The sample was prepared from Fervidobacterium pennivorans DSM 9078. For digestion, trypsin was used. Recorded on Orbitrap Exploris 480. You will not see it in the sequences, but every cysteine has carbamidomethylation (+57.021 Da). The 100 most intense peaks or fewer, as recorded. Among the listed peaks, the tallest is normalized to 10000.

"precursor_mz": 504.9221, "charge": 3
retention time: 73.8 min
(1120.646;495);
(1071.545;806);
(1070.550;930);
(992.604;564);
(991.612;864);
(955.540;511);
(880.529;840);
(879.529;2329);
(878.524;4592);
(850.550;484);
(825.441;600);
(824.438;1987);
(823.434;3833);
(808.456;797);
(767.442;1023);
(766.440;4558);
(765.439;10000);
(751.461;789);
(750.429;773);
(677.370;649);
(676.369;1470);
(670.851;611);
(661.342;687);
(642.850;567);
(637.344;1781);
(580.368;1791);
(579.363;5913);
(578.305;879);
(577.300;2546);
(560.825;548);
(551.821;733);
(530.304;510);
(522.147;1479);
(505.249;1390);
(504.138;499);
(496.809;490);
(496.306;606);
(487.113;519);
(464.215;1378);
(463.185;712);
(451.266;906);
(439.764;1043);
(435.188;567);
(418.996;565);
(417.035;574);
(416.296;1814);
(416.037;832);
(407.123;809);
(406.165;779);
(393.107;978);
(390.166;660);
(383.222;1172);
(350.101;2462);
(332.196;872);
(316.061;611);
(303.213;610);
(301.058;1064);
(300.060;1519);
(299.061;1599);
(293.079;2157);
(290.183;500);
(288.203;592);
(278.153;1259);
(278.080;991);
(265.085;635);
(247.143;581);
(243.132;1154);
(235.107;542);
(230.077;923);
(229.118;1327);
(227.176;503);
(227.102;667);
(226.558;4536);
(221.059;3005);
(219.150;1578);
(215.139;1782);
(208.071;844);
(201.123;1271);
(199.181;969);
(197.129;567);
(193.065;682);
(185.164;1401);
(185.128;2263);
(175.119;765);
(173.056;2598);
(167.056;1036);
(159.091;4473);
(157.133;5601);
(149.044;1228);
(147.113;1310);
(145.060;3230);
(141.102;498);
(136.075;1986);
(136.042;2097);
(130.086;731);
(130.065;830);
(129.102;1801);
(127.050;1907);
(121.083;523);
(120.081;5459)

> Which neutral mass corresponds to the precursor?
1511.744 Da [(m/z − 1.00728) × 3].

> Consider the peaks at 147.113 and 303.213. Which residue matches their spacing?
With a residue mass of 156.101, arginine (R) matches the gap of 156.100.

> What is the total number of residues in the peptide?
12 residues long.

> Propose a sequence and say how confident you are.
DGGM[+31.9898]EIIWYLRK (prob. 90%)

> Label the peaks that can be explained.
129.102 y(1)-18; 130.086 y(1)-17; 136.075 imm. Y; 145.060 a(2); 147.113 y(1); 159.091 imm. W; 173.056 b(2); 230.077 b(3); 278.080 int GGM[+31.9898]; 290.183 y(4)^2; 303.213 y(2); 350.101 int GM[+31.9898]E; 383.222 y(5)^2; 393.107 b(4); 406.165 int M[+31.9898]EI; 407.123 int GGM[+31.9898]E; 416.296 y(3); 439.764 y(6)^2; 463.185 int GM[+31.9898]EI; 496.306 y(7)^2; 496.809 y(7)^2 M+1; 522.147 b(5); 551.821 y(8)-18^2; 560.825 y(8)^2; 579.363 y(4); 580.368 y(4) M+1; 670.851 y(10)^2; 765.439 y(5); 766.440 y(5) M+1; 767.442 y(5) M+2; 878.524 y(6); 879.529 y(6) M+1; 880.529 y(6) M+2; 991.612 y(7); 1120.646 y(8)